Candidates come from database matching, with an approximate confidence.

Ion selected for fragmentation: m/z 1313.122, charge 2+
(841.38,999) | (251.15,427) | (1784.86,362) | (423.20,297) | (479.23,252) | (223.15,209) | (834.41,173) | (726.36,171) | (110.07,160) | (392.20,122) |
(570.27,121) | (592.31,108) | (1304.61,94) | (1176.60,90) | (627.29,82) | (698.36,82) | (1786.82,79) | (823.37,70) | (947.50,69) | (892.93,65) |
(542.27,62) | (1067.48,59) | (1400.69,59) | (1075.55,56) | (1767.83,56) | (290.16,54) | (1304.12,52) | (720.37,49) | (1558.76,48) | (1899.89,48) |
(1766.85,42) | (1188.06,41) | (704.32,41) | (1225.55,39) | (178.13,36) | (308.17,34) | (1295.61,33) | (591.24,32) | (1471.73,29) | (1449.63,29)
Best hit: HLGDFGVDPESASHTQINQLSGGMK (99%)
Modifications: none
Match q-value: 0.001
Measured neutral mass: 2624.229 Da
Order not fixed by the main ion series: H1-L2, P9-E10, S13-H14, G22-K25
Assigned peaks: {"110.07": "imm(H)", "223.15": "a2", "251.15": "b2", "290.16": "b3-18", "308.17": "b3", "392.20": "y4", "423.20": "b4", "479.23": "y5", "542.27": "a5", "570.27": "b5", "592.31": "y6", "627.29": "b6", "698.36": "a7", "720.37": "y7", "726.36": "b7", "823.37": "b8-18", "834.41": "y8", "841.38": "b8", "892.93": "y17^2+", "947.50": "y9", "1067.48": "b10", "1075.55": "y10", "1176.60": "y11", "1188.06": "y23^2+", "1225.55": "b12", "1304.12": "precursor-18^2+", "1304.61": "precursor-17^2+", "1400.69": "y13", "1449.63": "b14", "1471.73": "y14", "1558.76": "y15", "1766.85": "y17-18", "1767.83": "y17-17", "1784.86": "y17", "1899.89": "y18"}

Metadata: Origin (species): Prorocentrum donghaiense. Experimental condition: material: cells (field phytoplankton); setting: coastal sea, dinoflagellate bloom area; extract: tryptic peptides, high-pH reversed-phase fraction. Digested with trypsin. The measurements used Q Exactive HF as the mass spectrometer and HCD for fragmentation.